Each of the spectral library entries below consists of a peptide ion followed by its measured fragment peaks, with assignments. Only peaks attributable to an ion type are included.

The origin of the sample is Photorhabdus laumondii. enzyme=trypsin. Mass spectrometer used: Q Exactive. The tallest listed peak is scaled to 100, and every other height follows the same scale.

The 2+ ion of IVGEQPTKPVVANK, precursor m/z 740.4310
m/z: 129.102; relInt: 30; ion: y1-H2O
m/z: 130.086; relInt: 7; ion: y1-NH3
m/z: 147.113; relInt: 17; ion: y1
m/z: 185.165; relInt: 58; ion: a2
m/z: 187.072; relInt: 14; ion: internal GE
m/z: 213.160; relInt: 36; ion: b2
m/z: 226.119; relInt: 7; ion: internal QP
m/z: 244.129; relInt: 6; ion: y2-NH3
m/z: 258.109; relInt: 6; ion: internal EQ
m/z: 261.156; relInt: 26; ion: y2
m/z: 270.181; relInt: 16; ion: b3
m/z: 286.139; relInt: 8; ion: internal VGE
m/z: 315.130; relInt: 28; ion: internal GEQ
m/z: 327.203; relInt: 16; ion: internal PTK
m/z: 332.193; relInt: 28; ion: y3
m/z: 371.228; relInt: 9; ion: a4
m/z: 399.224; relInt: 20; ion: b4
m/z: 414.197; relInt: 15; ion: internal VGEQ
m/z: 431.262; relInt: 11; ion: y4
m/z: 477.292; relInt: 7; ion: y9^2
m/z: 499.288; relInt: 7; ion: a5
m/z: 523.323; relInt: 5; ion: internal PTKPV
m/z: 527.283; relInt: 17; ion: b5
m/z: 532.318; relInt: 11; ion: y10-H2O^2
m/z: 532.812; relInt: 26; ion: y10-NH3^2
m/z: 541.326; relInt: 4; ion: y10^2
m/z: 605.842; relInt: 4; ion: y11^2
m/z: 622.392; relInt: 13; ion: internal PTKPVV
m/z: 625.840; relInt: 6; ion: y12-NH3^2
m/z: 627.383; relInt: 35; ion: y6
m/z: 634.354; relInt: 49; ion: y12^2
m/z: 675.378; relInt: 4; ion: y13-NH3^2
m/z: 683.889; relInt: 21; ion: y13^2
m/z: 731.924; relInt: 9; ion: precursor-NH3^2
m/z: 755.474; relInt: 6; ion: y7
m/z: 853.477; relInt: 4; ion: b8
m/z: 856.522; relInt: 6; ion: y8
m/z: 935.567; relInt: 6; ion: y9-H2O
m/z: 936.546; relInt: 16; ion: y9-NH3
m/z: 937.561; relInt: 4; ion: y9-NH3 13C
m/z: 953.578; relInt: 100; ion: y9
m/z: 1049.593; relInt: 4; ion: b10
m/z: 1064.616; relInt: 13; ion: y10-NH3
m/z: 1081.635; relInt: 7; ion: y10
m/z: 1148.677; relInt: 7; ion: b11
m/z: 1219.703; relInt: 7; ion: b12
m/z: 1250.676; relInt: 6; ion: y12-NH3
m/z: 1267.702; relInt: 24; ion: y12
m/z: 1333.751; relInt: 4; ion: b13
Probability: 0.99

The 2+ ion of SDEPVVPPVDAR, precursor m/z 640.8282
m/z: 102.055; relInt: 4; ion: immonium E
m/z: 169.134; relInt: 15; ion: internal PV-CO
m/z: 171.149; relInt: 6; ion: internal VV-CO
m/z: 175.072; relInt: 4; ion: a2
m/z: 175.119; relInt: 5; ion: y1
m/z: 197.129; relInt: 29; ion: internal PV
m/z: 199.145; relInt: 4; ion: internal VV
m/z: 203.067; relInt: 14; ion: b2
m/z: 227.103; relInt: 6; ion: internal EP
m/z: 245.077; relInt: 2; ion: internal DE
m/z: 246.156; relInt: 17; ion: y2
m/z: 296.197; relInt: 14; ion: internal PVV
m/z: 314.097; relInt: 2; ion: b3-H2O
m/z: 327.683; relInt: 12; ion: y6^2
m/z: 332.109; relInt: 7; ion: b3
m/z: 377.218; relInt: 2; ion: y7^2
m/z: 409.205; relInt: 2; ion: internal PPVD
m/z: 411.151; relInt: 3; ion: b4-H2O
m/z: 429.162; relInt: 7; ion: b4
m/z: 475.278; relInt: 5; ion: y9^2
m/z: 500.235; relInt: 3; ion: a5
m/z: 510.219; relInt: 3; ion: b5-H2O
m/z: 528.230; relInt: 10; ion: b5
m/z: 557.306; relInt: 5; ion: y5
m/z: 599.303; relInt: 2; ion: a6
m/z: 609.286; relInt: 3; ion: b6-H2O
m/z: 627.301; relInt: 5; ion: b6
m/z: 636.349; relInt: 2; ion: y6-H2O
m/z: 637.331; relInt: 3; ion: y6-NH3
m/z: 654.358; relInt: 100; ion: y6
m/z: 753.426; relInt: 21; ion: y7
m/z: 803.401; relInt: 2; ion: b8-H2O
m/z: 852.495; relInt: 7; ion: y8
m/z: 949.548; relInt: 16; ion: y9
Probability: 0.99